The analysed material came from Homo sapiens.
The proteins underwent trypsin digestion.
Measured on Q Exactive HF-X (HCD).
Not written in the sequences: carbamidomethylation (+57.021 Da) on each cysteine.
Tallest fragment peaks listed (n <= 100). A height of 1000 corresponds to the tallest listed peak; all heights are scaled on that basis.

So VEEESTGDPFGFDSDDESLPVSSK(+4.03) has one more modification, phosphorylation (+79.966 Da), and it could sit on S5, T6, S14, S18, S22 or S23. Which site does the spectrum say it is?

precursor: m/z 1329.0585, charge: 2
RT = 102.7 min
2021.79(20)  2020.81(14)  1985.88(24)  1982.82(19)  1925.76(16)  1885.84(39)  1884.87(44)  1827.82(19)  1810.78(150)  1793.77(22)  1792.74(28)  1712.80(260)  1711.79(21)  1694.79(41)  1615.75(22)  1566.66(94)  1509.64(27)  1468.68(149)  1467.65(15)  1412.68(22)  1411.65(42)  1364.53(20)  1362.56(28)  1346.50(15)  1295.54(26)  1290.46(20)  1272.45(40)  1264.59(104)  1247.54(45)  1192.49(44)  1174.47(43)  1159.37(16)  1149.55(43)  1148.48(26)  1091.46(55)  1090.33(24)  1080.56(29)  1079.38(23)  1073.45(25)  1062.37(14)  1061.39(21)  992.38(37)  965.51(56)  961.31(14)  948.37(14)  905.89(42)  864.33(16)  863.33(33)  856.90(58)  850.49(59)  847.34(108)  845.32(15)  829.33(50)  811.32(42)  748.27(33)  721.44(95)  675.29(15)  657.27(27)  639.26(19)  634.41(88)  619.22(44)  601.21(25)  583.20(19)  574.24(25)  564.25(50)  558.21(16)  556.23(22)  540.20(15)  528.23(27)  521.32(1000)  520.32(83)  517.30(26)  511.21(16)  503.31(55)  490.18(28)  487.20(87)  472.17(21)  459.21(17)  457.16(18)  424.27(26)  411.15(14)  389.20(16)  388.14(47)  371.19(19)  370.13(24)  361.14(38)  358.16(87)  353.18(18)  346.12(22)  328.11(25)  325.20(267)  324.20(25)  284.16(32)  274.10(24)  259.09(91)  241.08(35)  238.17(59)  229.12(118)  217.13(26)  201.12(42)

The modification is placed on S14, which gives VEEESTGDPFGFDS(+79.97)DDESLPVSSK(+4.03). A fit to y7+ at 721.44, y8+ at 850.49 and y9+ at 965.51 is obtained with S14 and not with S18. On the basis of b8+ at 847.34, y14+ at 1566.66 and y16+ at 1810.78, the site that fits is S14, not T6. y3+ at 325.20, y5+ at 521.32 and y7+ at 721.44: consistent with S14, not with S22.

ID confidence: 99%
Ion assignments: {"238.17": "y2+", "325.20": "y3+", "424.27": "y4+", "521.32": "y5+", "634.41": "y6+", "721.44": "y7+", "850.49": "y8+", "965.51": "y9+", "1247.54": "y11+", "1362.56": "y12+", "1509.64": "y13+", "1566.66": "y14+", "1810.78": "y16+", "905.89": "y16++", "1982.82": "y18+", "229.12": "b2+", "358.16": "b3+", "487.20": "b4+", "574.24": "b5+", "675.29": "b6+", "847.34": "b8+", "1091.46": "b10+", "1148.48": "b11+", "1295.54": "b12+", "503.31": "y5-H2O+", "1149.55": "y11-H3PO4+", "1264.59": "y12-H3PO4+", "1411.65": "y13-H3PO4+", "1468.68": "y14-H3PO4+", "1615.75": "y15-H3PO4+", "1712.80": "y16-H3PO4+", "856.90": "y16-H3PO4++", "1827.82": "y17-H3PO4+", "556.23": "b5-H2O+", "657.27": "b6-H2O+", "829.33": "b8-H2O+", "1073.45": "b10-H2O+", "201.12": "a2+", "459.21": "a4+", "241.08": "int EE-H2O", "259.09": "int EE", "274.10": "int TGD", "284.16": "int PVS", "328.11": "int EES-H2O", "346.12": "int EES", "361.14": "int STGD", "370.13": "int EEE-H2O", "371.19": "int PVSS", "388.14": "int EEE", "564.25": "int PFGFD"}